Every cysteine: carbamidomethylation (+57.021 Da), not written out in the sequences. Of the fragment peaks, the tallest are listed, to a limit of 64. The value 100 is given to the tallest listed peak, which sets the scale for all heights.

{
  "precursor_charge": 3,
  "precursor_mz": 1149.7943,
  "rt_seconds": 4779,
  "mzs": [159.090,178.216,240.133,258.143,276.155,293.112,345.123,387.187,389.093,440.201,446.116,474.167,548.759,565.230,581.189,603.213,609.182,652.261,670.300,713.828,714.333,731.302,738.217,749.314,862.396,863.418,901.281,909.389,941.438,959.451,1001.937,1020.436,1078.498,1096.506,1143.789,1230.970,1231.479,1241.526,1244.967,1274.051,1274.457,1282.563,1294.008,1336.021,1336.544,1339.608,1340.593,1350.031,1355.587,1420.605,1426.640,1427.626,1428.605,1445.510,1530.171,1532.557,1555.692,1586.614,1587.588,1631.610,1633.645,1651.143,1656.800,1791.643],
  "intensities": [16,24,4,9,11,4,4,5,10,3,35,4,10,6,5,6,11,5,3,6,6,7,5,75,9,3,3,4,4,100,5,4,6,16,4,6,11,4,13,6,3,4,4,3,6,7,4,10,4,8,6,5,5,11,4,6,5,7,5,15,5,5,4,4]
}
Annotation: 276.155 (y2), 565.230 (y4), 652.261 (y5), 749.314 (y6), 862.396 (y7), 959.451 (y8), 1096.506 (y9), 548.759 (y9++), 1339.608 (y11), 670.300 (y11++), 1426.640 (y12), 713.828 (y12++), 1555.692 (y13), 1001.937 (y17++), 1274.051 (y22++), 1355.587 (y23++), 1020.436 (y26+++), 389.093 (b3), 446.116 (b4), 609.182 (b5), 738.217 (b6), 901.281 (b7), 1445.510 (b12), 1532.557 (b13), 1631.610 (b14), 1791.643 (b15), 1244.967 (b21++), 1350.031 (b23++), 1586.614 (b27++), 1651.143 (b28++), 258.143 (y2-H2O), 387.187 (y3-H2O), 731.302 (y6-H2O), 941.438 (y8-H2O), 1078.498 (y9-H2O), 581.189 (a5), 1143.789 (prec-H2O+++), 293.112 (int. YE), 345.123 (int. PSC), 474.167 (int. PSCE), 159.090 (imm. W), 714.333 (y12++ iso1)
Peptide candidates:
  CN(-nh3)MGYEYSERGDSVCTESGWHPLPSCEEK | more likely than not, 70%
Precursor neutral mass: 3446.361 Da

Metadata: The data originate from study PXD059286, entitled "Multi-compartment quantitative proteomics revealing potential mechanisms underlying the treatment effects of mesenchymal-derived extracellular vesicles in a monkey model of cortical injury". Sample organism: Macaca mulatta. Conditions of this sample: material: depleted plasma; health: cortical injury of primary motor cortex; time: 14 days after injury (before second infusion). The sample was digested using trypsin. Setup: Orbitrap Fusion Lumos, HCD.